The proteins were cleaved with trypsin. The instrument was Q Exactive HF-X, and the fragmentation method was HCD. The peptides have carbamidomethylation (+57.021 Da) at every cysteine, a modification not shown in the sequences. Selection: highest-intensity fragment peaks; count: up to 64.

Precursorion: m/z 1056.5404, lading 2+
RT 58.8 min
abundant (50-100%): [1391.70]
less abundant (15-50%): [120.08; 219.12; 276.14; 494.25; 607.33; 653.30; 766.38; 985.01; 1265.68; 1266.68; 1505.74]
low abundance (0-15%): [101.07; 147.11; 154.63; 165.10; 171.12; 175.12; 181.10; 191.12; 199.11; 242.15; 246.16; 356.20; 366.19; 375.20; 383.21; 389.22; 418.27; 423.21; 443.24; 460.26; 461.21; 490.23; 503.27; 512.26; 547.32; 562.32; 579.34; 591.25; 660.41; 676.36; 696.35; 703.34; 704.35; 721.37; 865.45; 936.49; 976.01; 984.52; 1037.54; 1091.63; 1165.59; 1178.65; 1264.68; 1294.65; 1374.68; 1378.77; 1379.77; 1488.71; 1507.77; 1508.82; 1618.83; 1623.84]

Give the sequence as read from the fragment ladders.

The neutral mass of the precursor (m/z 1056.5404, 2+) is 2111.066 Da.

The y series is read from the C-terminus and starts from water plus a proton (19.018):
y1 175.12: +156.10 = R
y2 246.16: +71.04 = A
y3 375.20: +129.04 = E
y4 490.23: +115.03 = D
y5 653.30: +163.07 = Y
y6 766.38: +113.08 = L/I
y7 865.45: +99.07 = V
y8 936.49: +71.04 = A
y9 1037.54: +101.05 = T
y10 1165.59: +128.05 = Q
y11 1294.65: +129.06 = E
y12 1391.70: +97.05 = P
y13 1505.74: +114.04 = N
y14 1618.83: +113.09 = L/I
Step from the last y ion to MH+: 493.24 = residues left unassigned

b ladder, starting at 1.007 for a proton, read from the N-terminus:
b2 219.12: +218.11 = a mass that would fit A + F
b3 366.19: +147.07 = F
b4 494.25: +128.06 = Q
b5 607.33: +113.08 = L/I
b6 721.37: +114.04 = N

Putting the steps together: [218.11]FQLNPEQTAVLYDEAR. This is not a full sequence. I and L are not distinguished.

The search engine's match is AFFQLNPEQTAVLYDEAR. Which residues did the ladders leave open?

218.11: AF, 218.106 by calculation
Calculated mass 2111.032 Da; observed 2111.066 Da.

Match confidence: firm, 99%
Fragment ions:
  101.07 immonium Q
  120.08 immonium F
  171.12 internal AV
  175.12 y1
  191.12 a2
  219.12 b2
  242.15 internal QL
  246.16 y2
  276.14 internal FQ
  356.20 internal QLN
  366.19 b3
  375.20 y3
  389.22 internal FQL
  423.21 internal FFQ
  490.23 y4
  494.25 b4
  503.27 internal FQLN
  579.34 a5
  607.33 b5
  653.30 y5
  696.35 y12++
  704.35 b6-NH3
  721.37 b6
  766.38 y6
  865.45 y7
  936.49 y8
  1037.54 y9
  1165.59 y10
  1294.65 y11
  1374.68 y12-NH3
  1391.70 y12
  1488.71 y13-NH3
  1505.74 y13
  1618.83 y14